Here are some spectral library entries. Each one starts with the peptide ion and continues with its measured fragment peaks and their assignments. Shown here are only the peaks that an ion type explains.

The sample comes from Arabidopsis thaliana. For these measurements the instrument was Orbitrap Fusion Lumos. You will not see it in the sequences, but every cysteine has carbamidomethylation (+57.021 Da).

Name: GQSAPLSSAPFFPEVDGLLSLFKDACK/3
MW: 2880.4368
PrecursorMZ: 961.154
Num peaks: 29
120.081 28 imm(F)
169.061 15 b2-NH3
183.150 22 int(PL-CO)
186.087 37 b2
211.144 17 int(PL)
245.129 17 int(PF)
255.109 50 b3-H2O
273.119 25 b3
298.176 21 int(PLS)
326.146 44 b4-H2O
378.181 14 y3
392.198 16 int(PFF)
456.246 26 int(PLSSA)
493.207 12 y4
768.373 16 y6
846.436 31 y15 2+
919.970 22 y16 2+
950.478 61 y8-H2O
968.487 23 y8
1042.034 100 y18 2+
1077.552 23 y19 2+
1081.566 16 y9
1121.070 15 y20 2+
1164.587 26 y21 2+
1165.091 43 y21 2+ isotope
1251.672 26 y11
1269.653 73 y23 2+
1339.674 12 y25-H2O 2+
1691.866 53 y15
P(correct): 99%

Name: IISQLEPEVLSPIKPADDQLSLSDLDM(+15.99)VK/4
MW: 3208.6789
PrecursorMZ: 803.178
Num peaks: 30
129.103 13 y1-H2O
173.129 16 int(IS-CO)
199.181 47 a2
201.124 17 int(IS)
216.098 20 int(SQ)
227.103 12 int(EP)
227.176 28 b2
326.171 10 int(PEV)
329.183 17 int(ISQ)
393.217 10 y3
442.267 13 b4
458.225 16 int(SQLE)
508.245 14 y4
526.288 10 int(PEVLS)
555.351 14 b5
621.329 21 y5
684.394 33 b6
736.356 33 y6
759.392 26 y7-CH4SO
823.388 100 y7
872.479 13 y8-CH4SO
910.491 18 b8
936.473 36 y8
959.507 18 y9-CH4SO
1001.020 10 y18 2+
1009.559 28 b9
1023.504 67 y9
1037.563 13 b19 2+
1136.589 12 y10
1263.662 11 y23 2+
P(correct): 99%

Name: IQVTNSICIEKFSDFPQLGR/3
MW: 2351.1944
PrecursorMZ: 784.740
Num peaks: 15
120.081 46 imm(F)
175.121 13 y1
225.124 24 b2-NH3
242.150 87 b2
341.218 15 b3
570.337 23 y5
717.407 40 y6
798.897 16 y13 2+
898.959 13 y15 2+
919.465 22 y8
1006.502 67 y17 2+
1047.532 14 y18-NH3 2+
1056.035 100 y18 2+
1066.532 25 y9
1323.674 17 y11
P(correct): 99%

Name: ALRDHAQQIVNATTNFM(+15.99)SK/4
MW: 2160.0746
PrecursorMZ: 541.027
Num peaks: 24
120.081 12 imm(F)
129.103 16 y1-H2O
157.134 8 a2
185.129 7 b2
234.145 7 y2
297.162 8 b5 2+
381.180 9 y3
396.710 15 b7 2+
460.739 100 b8 2+
464.251 7 y4-CH4SO
517.281 76 b9 2+
528.248 17 y4
536.772 8 p-NH3 4+
566.815 32 b10 2+
578.294 10 y5-CH4SO
593.317 14 b5
623.837 49 b11 2+
642.291 28 y5
659.356 27 b12 2+
664.357 11 b6
679.341 17 y6-CH4SO
743.339 38 y6
792.412 9 b7
844.387 13 y7
P(correct): 99%